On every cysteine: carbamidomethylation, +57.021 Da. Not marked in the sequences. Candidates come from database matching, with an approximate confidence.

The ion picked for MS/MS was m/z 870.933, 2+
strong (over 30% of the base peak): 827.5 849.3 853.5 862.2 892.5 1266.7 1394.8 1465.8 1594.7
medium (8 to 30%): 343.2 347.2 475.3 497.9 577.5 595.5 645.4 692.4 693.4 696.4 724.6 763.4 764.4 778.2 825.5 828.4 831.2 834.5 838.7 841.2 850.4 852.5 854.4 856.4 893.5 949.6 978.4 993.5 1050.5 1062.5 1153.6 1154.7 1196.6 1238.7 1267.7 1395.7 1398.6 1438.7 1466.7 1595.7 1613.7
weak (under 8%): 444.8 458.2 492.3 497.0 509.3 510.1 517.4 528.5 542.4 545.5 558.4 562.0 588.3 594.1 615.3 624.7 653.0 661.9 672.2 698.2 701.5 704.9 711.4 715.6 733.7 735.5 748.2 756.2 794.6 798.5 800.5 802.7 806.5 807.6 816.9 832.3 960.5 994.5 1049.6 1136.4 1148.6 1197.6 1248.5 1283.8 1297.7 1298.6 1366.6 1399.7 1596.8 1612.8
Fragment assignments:
  343.2 b3
  347.2 y3
  458.2 y4-NH3
  475.3 y4
  517.4 a5
  545.5 b5
  577.5 b10++
  588.3 y5
  692.4 b6
  735.5 a7
  763.4 b7
  764.4 b7 iso1
  778.2 y13++
  827.5 y14++
  849.3 y7
  850.4 y7 iso1
  862.2 parent-H2O++
  892.5 b8
  893.5 b8 iso1
  960.5 y8-H2O
  978.4 y8
  993.5 b9
  994.5 b9 iso1
  1049.6 y9
  1153.6 b10
  1154.7 b10 iso1
  1196.6 y10
  1197.6 y10 iso1
  1238.7 a11
  1266.7 b11
  1267.7 b11 iso1
  1297.7 y11
  1298.6 y11 iso1
  1394.8 b12
  1395.7 b12 iso1
  1398.6 y12
  1399.7 y12 iso1
  1465.8 b13
  1466.7 b13 iso1
  1594.7 b14
  1595.7 b14 iso1
First choice: SVRTTFAETCLQAEK - near certain, 99%
PTMs: only the fixed ones
Theoretical neutral mass: 1739.8512 Da
Matched intensity: 61%
Cleavages seen: 14 of 14
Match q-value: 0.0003
From protein: Phosphoserine phosphatase (serB, P94512)
Protein positions: 18-32
Observed mass: 1739.851 Da
Stretches of unproven order: none

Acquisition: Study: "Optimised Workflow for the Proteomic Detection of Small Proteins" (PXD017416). The sample was prepared from Bacillus subtilis subsp. subtilis str. 168. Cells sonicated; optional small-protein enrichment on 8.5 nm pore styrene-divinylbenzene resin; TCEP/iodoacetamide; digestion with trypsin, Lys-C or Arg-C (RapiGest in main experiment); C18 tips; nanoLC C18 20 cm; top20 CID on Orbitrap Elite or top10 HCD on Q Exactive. Sample details: strain: 168 trp+; material: cells; extract: Lys-C digest; method: LTQ Orbitrap Elite, CID. The sample was digested using trypsin. The peptide ions were fragmented by CID. The fragment scans are low resolution (about ±0.5 m/z).